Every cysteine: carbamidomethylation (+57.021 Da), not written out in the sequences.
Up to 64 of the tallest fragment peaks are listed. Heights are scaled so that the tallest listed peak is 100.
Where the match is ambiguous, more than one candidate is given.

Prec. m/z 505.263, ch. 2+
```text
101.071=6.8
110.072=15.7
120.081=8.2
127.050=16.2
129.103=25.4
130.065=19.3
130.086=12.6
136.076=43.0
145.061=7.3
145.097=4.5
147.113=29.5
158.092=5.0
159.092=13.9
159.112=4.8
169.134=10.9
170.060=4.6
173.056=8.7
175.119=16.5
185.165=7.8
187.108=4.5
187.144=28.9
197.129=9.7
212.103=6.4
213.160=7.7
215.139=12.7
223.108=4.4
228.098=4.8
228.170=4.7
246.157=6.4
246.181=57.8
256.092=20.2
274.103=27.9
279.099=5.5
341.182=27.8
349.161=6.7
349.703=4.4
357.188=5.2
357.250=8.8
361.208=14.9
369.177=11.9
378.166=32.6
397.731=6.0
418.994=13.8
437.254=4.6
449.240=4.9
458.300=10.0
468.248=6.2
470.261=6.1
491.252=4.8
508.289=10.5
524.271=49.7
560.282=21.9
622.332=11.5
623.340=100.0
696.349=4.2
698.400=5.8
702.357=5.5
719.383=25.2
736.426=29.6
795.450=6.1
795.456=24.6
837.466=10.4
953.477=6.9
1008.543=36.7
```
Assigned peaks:
y1	147.113
y2	246.181
y3	361.208
y4	524.271
y5	623.340
y6	736.426
y7	837.466
b2	173.056
b3	274.103
y1-H2O	129.103
y1-NH3	130.086
y2-H2O	228.170
b3-H2O	256.092
b4-H2O	369.177
b5-H2O	468.248
a2	145.061
LV-CO internal	185.165
TL-CO internal	187.144
TL-H2O internal	197.129
LV internal	213.160
TL internal	215.139
YD internal	279.099
VYD internal	378.166
LVYD internal	491.252
imm Y	136.076
Best candidate: GDTLVYDVK
Estimated probability: 99%
Theoretical neutral mass: 1008.5128 Da
Matched intensity: 58%
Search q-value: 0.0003
Precursor neutral mass: 1008.511 Da
Residues the ladder does not order: G1-D2

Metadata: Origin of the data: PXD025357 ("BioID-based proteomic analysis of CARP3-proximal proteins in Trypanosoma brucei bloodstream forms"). This one is from Trypanosoma brucei. Sample conditions: material: cells; time: bloodstream form. Proteolysis: trypsin. Tandem mass spectra were obtained on Q Exactive. Fragment peaks have been charge-reduced to 1+ wherever their charge could be determined.